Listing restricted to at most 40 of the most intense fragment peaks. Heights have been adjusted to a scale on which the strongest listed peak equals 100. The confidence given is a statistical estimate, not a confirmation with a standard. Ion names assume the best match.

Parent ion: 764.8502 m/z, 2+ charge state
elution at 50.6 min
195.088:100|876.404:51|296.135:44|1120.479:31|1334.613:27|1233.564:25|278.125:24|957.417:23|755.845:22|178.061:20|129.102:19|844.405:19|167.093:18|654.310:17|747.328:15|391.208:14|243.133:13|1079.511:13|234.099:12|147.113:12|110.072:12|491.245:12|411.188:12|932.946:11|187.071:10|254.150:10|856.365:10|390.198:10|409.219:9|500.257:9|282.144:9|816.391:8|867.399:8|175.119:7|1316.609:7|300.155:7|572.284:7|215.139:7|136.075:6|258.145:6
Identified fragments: 147.113 [y1 +K]; 390.198 [y3 +NE]; 491.245 [y4 +T]; 654.310 [y5 +Y]; 856.365 [y7 +SD]; 957.417 [y8 +T]; 1120.479 [y9 +Y]; 1233.564 [y10 +L]; 1334.613 [y11 +T]; 195.088 [b2 +GH]; 296.135 [b3 +T]; 409.219 [b4 +L]; 572.284 [b5 +Y]; 129.102 [y1-H2O]; 258.145 [y2-H2O]; 1316.609 [y11-H2O]; 278.125 [b3-H2O]; 391.208 [b4-H2O]; 167.093 [a2]; 755.845 [precursor-H2O 2+]; 215.139 [internal TL]; 110.072 [Imm-H]; 136.075 [Imm-Y]
Peptide: GHTLYTSDYTNEK
Probability: 99%
Elemental formula: C66H97N17O25
Calculated mass: 1527.6842 Da
Error: +1.1 ppm
Species: Homo sapiens
Precursor neutral mass: 1527.686 Da

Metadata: Species in the dataset: Homo sapiens and Mus musculus. Enzyme: trypsin. The measurements were made on Q Exactive.